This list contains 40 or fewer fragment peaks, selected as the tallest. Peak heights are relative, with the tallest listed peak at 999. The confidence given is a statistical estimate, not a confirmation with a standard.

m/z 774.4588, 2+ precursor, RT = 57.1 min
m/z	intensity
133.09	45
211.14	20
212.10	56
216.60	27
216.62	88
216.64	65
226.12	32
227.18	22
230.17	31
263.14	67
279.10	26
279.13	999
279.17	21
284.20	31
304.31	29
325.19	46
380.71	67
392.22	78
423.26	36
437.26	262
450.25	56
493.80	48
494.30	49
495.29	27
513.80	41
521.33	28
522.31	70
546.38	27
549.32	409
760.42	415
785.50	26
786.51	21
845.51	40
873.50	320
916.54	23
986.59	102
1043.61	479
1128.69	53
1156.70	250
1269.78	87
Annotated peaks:
279.13,y2
392.22,y3
450.25,b2
549.32,b3
760.42,b5
873.50,b6
986.59,b7
1043.61,b8
1156.70,b9
1269.78,b10
521.33,a3
845.51,a6
211.14,internal IP
212.10,internal PN
227.18,internal LL
263.14,internal YV
284.20,internal LLG
325.19,internal PNL
495.29,internal PNLLG
230.17,whole tag
Putative IDs:
1. (tmt)-GYVPNLLGIIPY: near certain, 99%
Modifications: a TMT 6/10/11-plex tag on the N-terminus; Elemental formula: C73[13C]4H119N14[15N]O18; Monoisotopic mass: 1546.8962 Da; Precursor error: +4.4 ppm; Explained intensity: 77%; Bond coverage: 8 of 11; From protein: Mitochondrial adenyl nucleotide antiporter SLC25A24 (Slc25a24, B1WC67); Residues: 344-355; Organism: Rattus norvegicus; Observed mass: 1546.903 Da; Specificity: one end was not made by the enzyme; Stretches of unproven order: G1-Y2, P4-N5, P11-Y12

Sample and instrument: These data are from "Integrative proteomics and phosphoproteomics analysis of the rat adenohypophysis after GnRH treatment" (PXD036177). The sample derives from Rattus norvegicus. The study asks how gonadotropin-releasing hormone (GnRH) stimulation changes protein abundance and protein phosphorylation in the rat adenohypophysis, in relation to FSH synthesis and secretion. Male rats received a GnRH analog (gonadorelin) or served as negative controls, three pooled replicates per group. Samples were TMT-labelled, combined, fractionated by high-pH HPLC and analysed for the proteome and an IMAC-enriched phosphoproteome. Digestion was done with trypsin. Recorded with HCD fragmentation (instrument: Q Exactive HF).